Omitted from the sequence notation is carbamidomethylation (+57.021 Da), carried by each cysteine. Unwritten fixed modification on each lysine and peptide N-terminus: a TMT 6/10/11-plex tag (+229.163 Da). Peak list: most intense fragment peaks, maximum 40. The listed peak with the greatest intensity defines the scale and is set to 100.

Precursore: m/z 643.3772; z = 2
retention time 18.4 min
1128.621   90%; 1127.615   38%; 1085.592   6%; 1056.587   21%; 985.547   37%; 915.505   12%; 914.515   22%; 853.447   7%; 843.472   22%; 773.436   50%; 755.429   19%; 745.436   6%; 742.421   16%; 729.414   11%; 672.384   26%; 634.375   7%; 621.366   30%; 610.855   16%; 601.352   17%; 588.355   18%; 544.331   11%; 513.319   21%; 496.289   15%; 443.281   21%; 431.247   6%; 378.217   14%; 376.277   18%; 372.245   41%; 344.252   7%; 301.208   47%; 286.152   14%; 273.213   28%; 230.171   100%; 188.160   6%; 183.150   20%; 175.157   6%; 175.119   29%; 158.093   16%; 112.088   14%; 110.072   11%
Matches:
* AAATGATPIAGR: confident
Modifications: only the fixed ones
Molecular formula: C52[13C]4H97N16[15N]O17
Calculated mass: 1284.7353 Da
Precursor mass error: +3.5 ppm
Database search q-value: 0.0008
Peptide ends: one end was not made by the enzyme
Fragment matches: 175.12 y1 +R, 513.32 y5, 742.42 y8 +GAT, 843.47 y9 +T, 914.52 y10 +A, 985.55 y11 +A, 301.21 b1 +A, 372.25 b2 +A, 443.28 b3 +A, 544.33 b4 +T, 601.35 b5 +G, 672.38 b6 +A, 773.44 b7 +T, 158.09 y1-NH3, 286.15 y3-NH3, 496.29 y5-NH3, 755.43 b7-H2O, 273.21 a1, 344.25 a2, 634.38 precursor-H2O 2+, 112.09 R-NH3 immonium, 230.17 whole tag

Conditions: The material is from Homo sapiens. Synovial tissue lysed in SDT buffer (SDS, Tris, DTT), trypsin digestion, TMT labelling, high pH reversed-phase fractionation into fractions, LC-MS/MS on Q Exactive. Experimental condition: run type: fraction series; material: synovial tissue; mixed groups: rheumatoid arthritis pools and osteoarthritis pools; extract: high pH reversed-phase peptide fraction. Proteins were digested with trypsin. The fragmentation method was HCD, and the measurements were made on Q Exactive.